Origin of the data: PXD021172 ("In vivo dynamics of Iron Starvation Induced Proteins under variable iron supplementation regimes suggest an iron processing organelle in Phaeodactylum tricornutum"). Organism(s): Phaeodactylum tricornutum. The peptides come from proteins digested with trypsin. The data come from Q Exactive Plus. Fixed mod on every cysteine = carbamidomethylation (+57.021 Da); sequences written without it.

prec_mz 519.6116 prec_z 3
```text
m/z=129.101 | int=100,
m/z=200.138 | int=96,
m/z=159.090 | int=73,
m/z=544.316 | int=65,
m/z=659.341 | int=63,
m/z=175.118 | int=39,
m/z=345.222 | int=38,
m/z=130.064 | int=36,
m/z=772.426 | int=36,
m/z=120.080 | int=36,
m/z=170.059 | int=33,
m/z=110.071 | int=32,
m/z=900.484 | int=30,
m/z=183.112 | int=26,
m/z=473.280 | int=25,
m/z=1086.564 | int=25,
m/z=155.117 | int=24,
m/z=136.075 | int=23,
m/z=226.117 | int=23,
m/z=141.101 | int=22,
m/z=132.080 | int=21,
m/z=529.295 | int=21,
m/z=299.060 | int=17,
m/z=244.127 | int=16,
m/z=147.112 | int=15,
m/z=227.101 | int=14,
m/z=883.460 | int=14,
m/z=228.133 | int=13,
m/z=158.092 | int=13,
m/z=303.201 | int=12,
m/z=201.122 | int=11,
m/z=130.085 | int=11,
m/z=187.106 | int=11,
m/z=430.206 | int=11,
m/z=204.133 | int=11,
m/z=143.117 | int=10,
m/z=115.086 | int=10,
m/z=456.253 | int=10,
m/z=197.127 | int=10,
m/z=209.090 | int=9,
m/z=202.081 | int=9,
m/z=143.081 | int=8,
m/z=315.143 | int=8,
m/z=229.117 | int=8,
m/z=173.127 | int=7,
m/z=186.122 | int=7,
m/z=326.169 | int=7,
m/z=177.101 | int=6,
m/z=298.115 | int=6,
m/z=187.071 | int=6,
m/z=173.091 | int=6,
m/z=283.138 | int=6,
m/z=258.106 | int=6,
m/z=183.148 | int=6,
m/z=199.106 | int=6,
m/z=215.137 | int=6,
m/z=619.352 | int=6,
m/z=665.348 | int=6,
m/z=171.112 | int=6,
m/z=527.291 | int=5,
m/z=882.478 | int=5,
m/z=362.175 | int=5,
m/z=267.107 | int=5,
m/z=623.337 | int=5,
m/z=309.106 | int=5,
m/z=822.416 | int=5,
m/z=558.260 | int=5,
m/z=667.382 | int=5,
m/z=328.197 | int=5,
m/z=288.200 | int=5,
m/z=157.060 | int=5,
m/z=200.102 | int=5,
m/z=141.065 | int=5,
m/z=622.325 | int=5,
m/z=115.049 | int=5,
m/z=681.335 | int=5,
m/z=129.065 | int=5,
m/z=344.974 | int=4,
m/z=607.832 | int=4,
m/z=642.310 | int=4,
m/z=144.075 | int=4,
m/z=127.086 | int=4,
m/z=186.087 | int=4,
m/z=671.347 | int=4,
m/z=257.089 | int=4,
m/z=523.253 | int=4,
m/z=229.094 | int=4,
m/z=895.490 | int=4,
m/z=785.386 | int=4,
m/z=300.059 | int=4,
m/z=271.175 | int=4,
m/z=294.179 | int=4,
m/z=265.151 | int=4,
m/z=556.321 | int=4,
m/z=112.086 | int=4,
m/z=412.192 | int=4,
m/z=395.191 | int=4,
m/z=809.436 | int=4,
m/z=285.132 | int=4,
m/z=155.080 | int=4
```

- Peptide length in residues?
  Peptide length = 13 residues.

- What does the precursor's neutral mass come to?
  Neutral mass = 3 × (m/z − 1.00728) = 1555.813 Da.

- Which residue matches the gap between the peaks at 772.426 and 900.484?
  A difference of 128.058 is observed; it matches glutamine (Q), residue mass 128.059.

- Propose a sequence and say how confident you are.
  NIDKWQLDAQGIR (almost certain)

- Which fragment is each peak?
  imm(R-NH3)	112.086
int GI-CO	143.117
y1-NH3	158.092
imm(W)	159.090
int GI	171.112
y1	175.118
int QG	186.087
int DA	187.071
int AQ	200.102
a2	200.138
int ID-CO	201.122
b2	228.133
int ID	229.117
int DK	244.127
y2-NH3	271.175
y2	288.200
int WQ	315.143
y3-NH3	328.197
y3	345.222
int DKW	430.206
y4-NH3	456.253
y4	473.280
y5-NH3	527.291
y5	544.316
int KWQL	556.321
int DKWQ	558.260
y10²⁺	607.832
y6-NH3	642.310
y6	659.341
y11²⁺	665.348
y7	772.426
b6	785.386
y8-H2O	882.478
y8-NH3	883.460
y8	900.484
y9	1086.564

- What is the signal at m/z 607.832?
  You are looking at y10²⁺ at m/z 607.832, which corresponds to the last 10 residues (KWQLDAQGIR), charge 2+.

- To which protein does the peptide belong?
  Endoplasmic reticulum vesicle transporter N-terminal domain-containing protein (PTTT1_LOCUS49941, A0A8J9X6Z3), residues 80 to 92.

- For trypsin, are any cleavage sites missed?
  Cleavage did not occur after K4; the total is 1.

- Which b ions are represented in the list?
  b2 and b6.